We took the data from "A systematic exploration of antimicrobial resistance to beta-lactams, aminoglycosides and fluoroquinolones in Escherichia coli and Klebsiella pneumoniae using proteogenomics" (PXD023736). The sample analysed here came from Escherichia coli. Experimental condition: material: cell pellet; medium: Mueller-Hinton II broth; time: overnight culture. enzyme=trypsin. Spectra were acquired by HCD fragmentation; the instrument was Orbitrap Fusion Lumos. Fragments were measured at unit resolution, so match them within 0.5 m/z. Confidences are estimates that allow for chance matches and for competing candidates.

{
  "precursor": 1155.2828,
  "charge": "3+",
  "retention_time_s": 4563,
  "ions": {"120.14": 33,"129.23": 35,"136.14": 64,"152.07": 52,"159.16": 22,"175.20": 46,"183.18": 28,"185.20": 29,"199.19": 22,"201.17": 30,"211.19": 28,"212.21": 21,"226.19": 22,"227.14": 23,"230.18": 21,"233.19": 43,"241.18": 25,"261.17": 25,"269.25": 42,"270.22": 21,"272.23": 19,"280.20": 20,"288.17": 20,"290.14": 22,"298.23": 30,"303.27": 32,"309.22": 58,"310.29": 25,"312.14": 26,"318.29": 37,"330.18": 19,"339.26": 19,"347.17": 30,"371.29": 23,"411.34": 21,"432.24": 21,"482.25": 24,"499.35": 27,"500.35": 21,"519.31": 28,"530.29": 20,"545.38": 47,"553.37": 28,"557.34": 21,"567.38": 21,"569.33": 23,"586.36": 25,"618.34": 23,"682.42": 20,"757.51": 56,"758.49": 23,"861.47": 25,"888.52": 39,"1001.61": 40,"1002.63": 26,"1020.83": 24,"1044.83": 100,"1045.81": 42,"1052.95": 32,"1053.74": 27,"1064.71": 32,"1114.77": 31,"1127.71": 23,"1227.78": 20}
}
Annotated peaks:
120.14: F immonium
175.20: y1
233.19: a2
261.17: b2
303.27: y2
318.29: b3
432.24: y3
545.38: y4
757.51: y6
758.49: y6 isotope
861.47: b8-H2O
888.52: y7
1001.61: y8
1002.63: y8 isotope
1044.83: y18++
1114.77: y9
1227.78: y10
What it could be:
1. FIGM[Oxidation]TEPSIIAAEPPNPLVNELIIMPDIEKR 0.90
Error: +3.6 ppm
Share of listed intensity explained: 33%
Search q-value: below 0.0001
Species: Escherichia coli
Neutral mass: 3462.827 Da
Residues the ladder does not order: F1-I2, M4-E13, P14-E21, P26-D27